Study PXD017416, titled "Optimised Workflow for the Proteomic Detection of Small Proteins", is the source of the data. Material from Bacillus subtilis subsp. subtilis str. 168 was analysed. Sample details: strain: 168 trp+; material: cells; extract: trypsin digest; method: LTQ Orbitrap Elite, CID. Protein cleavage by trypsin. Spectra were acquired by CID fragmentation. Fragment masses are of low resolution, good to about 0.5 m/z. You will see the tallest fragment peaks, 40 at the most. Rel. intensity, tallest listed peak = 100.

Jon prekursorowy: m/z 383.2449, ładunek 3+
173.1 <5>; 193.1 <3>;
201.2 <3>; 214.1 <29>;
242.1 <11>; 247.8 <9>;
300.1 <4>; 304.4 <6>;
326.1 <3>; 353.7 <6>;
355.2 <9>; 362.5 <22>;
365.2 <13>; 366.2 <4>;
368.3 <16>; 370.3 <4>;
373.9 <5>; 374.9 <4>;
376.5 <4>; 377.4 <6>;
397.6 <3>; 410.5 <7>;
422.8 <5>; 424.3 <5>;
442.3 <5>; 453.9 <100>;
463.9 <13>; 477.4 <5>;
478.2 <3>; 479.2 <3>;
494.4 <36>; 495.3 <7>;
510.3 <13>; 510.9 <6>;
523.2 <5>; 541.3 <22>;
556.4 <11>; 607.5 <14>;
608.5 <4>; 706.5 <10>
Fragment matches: {"453.9": "y8++", "494.4": "y4+", "214.1": "a2+", "541.3": "b5+", "607.5": "y5+", "510.3": "y9++", "242.1": "b2+", "706.5": "y6+", "247.8": "y4++", "495.3": "y4+ iso1", "410.5": "y7++", "353.7": "y6++", "304.4": "y5++", "424.3": "b4-H2O+", "442.3": "b4+", "608.5": "y5+ iso1"}
Best candidate: (cam)-ALSLVLPHLK (probable)
Molecular formula: C54H94N14O13; Precursor mass error: +0.3 ppm; Intensity explained: 64%; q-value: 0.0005; Protein's organism: Bacillus subtilis; Precursor neutral mass: 1146.713 Da